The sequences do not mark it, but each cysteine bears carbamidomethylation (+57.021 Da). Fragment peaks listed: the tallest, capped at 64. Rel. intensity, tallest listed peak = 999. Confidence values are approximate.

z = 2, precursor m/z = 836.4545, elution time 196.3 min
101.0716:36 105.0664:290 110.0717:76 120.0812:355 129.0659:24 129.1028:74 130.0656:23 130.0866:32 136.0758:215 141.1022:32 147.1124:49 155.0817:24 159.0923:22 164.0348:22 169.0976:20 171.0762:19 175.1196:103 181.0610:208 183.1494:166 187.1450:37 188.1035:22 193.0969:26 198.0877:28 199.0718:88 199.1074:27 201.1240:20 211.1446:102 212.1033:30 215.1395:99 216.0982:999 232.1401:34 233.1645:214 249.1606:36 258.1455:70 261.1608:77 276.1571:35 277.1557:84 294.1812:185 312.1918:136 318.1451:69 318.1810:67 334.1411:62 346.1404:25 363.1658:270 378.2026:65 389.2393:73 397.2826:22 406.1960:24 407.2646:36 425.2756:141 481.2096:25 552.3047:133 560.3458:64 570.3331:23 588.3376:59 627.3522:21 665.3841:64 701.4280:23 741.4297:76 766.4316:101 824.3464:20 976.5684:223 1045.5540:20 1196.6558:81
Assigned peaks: 147.1124 -> y1 +K, 276.1571 -> y2 +E, 389.2393 -> y3 +L, 552.3047 -> y4 +Y, 665.3841 -> y5 +L, 766.4316 -> y6 +T, 976.5684 -> y8 +PI, 1196.6558 -> y10 +GY, 216.0982 -> b2 +SQ, 363.1658 -> b3 +F, 129.1028 -> y1-H2O, 130.0866 -> y1-NH3, 258.1455 -> y2-H2O, 198.0877 -> b2-H2O, 199.0718 -> b2-NH3, 346.1404 -> b3-NH3, 188.1035 -> a2, 183.1494 -> int(PI-CO), 187.1450 -> int(IT-CO), 211.1446 -> int(PI), 215.1395 -> int(IT), 233.1645 -> int(FL-CO), 249.1606 -> int(LY-CO), 261.1608 -> int(FL), 277.1557 -> int(LY), 294.1812 -> int(PIT-H2O), 312.1918 -> int(PIT), 318.1451 -> int(GYP), 318.1810 -> int(FLG), 378.2026 -> int(TLY), 406.1960 -> int(YLE), 425.2756 -> int(PITL), 588.3376 -> int(PITLY), 101.0716 -> Imm-Q, 120.0812 -> Imm-F, 136.0758 -> Imm-Y
Rank 1: SQFLGYPITLYLEK
Assignment confidence: 0.50
Other possibilities: SQFIGYPITLYLEK (0.50)
Measured neutral mass: 1670.894 Da

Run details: The sample is from Homo sapiens. The sample: strain: HUVEC (primary human umbilical vein endothelial cells); material: endothelial cells; extract: cytoplasmic protein fraction; treatment: untreated control; method: Q Exactive, data-dependent acquisition, label-free. Method used for fragmentation: HCD.